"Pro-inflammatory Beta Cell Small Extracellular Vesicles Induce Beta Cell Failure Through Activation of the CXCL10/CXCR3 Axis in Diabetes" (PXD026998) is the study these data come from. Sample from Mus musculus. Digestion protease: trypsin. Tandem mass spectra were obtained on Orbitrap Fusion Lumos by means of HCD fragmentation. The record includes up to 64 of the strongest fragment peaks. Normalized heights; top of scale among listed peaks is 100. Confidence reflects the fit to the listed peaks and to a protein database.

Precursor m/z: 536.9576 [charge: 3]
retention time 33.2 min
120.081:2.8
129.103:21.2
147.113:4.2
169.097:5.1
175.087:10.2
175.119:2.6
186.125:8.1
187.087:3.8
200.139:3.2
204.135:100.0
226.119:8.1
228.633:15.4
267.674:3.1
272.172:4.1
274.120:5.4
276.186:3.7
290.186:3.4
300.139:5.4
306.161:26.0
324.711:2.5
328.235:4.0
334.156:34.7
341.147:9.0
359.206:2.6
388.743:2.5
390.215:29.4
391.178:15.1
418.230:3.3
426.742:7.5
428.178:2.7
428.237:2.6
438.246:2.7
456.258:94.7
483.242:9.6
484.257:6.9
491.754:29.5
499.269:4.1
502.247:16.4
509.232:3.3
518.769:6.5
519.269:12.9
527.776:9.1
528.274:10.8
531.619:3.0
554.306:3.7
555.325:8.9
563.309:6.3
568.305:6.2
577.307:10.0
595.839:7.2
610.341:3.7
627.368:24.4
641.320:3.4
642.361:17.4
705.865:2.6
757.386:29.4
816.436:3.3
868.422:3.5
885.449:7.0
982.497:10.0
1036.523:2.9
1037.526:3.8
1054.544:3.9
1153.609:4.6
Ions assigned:
mz,ion
175.119,y1
272.172,y2
359.206,y3
456.258,y4
228.633,y4^2+
555.325,y5
642.361,y6
757.386,y7
885.449,y8
982.497,y9
491.754,y9^2+
641.320,y12^2+
200.139,b2
328.235,b3
627.368,b6
426.742,b8^2+
484.257,b9^2+
1054.544,b10
527.776,b10^2+
1153.609,b11
577.307,b11^2+
438.246,y4-18
868.422,y8-17
483.242,y9-17^2+
610.341,b6-17
418.230,b8-17^2+
1036.523,b10-18
1037.526,b10-17
518.769,b10-18^2+
568.305,b11-18^2+
169.097,internal-PA
226.119,internal-PQ
300.139,internal-PAM
341.147,internal-PQD
428.178,internal-PQDS
428.237,internal-KPAM
528.274,b10^2+ iso1
Best match: KAKPAMPQDSVPSPR (confidence 0.99)
Calculated mass: 1607.8454 Da
Precursor error: +3.5 ppm
Explained intensity: 53%
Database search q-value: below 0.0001
Protein: ATP-citrate synthase (Acly, Q3V117)
Location: 469-483
Organism: Mus musculus
Precursor neutral mass: 1607.851 Da